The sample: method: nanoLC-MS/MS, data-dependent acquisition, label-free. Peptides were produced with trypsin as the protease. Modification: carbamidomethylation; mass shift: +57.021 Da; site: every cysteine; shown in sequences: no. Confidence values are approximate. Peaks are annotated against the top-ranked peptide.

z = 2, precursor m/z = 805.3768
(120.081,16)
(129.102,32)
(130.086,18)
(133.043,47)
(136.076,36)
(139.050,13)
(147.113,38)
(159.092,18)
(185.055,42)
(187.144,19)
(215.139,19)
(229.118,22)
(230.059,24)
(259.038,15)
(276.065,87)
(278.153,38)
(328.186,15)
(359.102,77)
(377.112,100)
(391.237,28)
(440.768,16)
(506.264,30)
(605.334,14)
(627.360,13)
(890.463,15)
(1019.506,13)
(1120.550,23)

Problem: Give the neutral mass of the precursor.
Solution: 1608.739 Da, i.e. (m/z − 1.00728) × 2.

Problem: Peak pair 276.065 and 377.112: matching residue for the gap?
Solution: Observed difference: 101.047. Matching residue: threonine (T). Residue mass: 101.048.

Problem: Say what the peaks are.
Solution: 129.102: y1-H2O; 130.086: y1-NH3; 133.043: a1; 147.113: y1; 187.144: int. TL-CO; 215.139: int. TL; 229.118: int. DL; 276.065: b2; 278.153: y2; 328.186: int. DLV; 359.102: b3-H2O; 377.112: b3; 391.237: y3; 506.264: y4; 605.334: y5; 890.463: y8; 1019.506: y9; 1120.550: y10

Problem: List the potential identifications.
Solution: {"CDTLTEGDLVDLMK": "99%"}

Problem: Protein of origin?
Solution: Carbonyl reductase [NADPH] 3 (Cbr3, B2GV72), residues 160 to 173.

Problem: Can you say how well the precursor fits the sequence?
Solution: Error +1.0 ppm vs. calculated m/z 805.3760.

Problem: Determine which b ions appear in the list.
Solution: b2 and b3.